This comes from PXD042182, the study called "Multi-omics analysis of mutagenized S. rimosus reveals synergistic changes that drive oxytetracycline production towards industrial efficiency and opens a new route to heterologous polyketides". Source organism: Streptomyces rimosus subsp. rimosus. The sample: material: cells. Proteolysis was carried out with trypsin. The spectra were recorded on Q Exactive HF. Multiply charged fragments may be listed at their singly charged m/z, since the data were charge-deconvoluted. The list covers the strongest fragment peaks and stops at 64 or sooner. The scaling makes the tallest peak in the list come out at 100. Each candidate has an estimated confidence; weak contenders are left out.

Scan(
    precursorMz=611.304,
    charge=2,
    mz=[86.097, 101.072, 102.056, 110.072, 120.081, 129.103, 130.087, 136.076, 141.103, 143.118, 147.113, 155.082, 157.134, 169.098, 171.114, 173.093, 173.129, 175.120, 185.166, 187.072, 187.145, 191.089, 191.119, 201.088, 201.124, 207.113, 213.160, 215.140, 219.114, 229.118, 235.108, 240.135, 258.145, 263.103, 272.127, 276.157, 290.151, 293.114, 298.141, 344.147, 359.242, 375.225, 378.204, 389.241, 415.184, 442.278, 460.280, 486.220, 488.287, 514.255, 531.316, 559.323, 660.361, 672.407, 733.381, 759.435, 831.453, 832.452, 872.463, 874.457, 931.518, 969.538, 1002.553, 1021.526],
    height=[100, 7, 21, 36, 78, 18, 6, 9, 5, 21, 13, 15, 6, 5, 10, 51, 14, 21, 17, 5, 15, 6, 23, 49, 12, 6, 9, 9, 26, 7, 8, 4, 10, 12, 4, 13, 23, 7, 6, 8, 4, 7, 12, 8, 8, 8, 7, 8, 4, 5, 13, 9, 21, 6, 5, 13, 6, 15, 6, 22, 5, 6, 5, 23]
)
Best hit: AEFDVEAALEK, probability 0.99
Modifications: none; Formula: C54H84N12O20; Explained intensity: 56%; Backbone bonds with an ion: 9 of 10
Fragment matches: immonium L/I 86.097; immonium F 120.081; a2+ 173.093; b2+ 201.088; y9+ 1021.526; y8+ 874.457; immonium E 102.056; y6+ 660.361; y1-H2O+ 129.103; y1+ 147.113; y5+ 531.316; y7+ 759.435; y2+ 276.157; int VE-CO 201.124; int FD 263.103; y2-H2O+ 258.145; y3+ 389.241; int FD-CO 235.108; int DVEA 415.184; int DVE 344.147; int VE 229.118; y4+ 460.280; y1-NH3+ 130.087; int EAA 272.127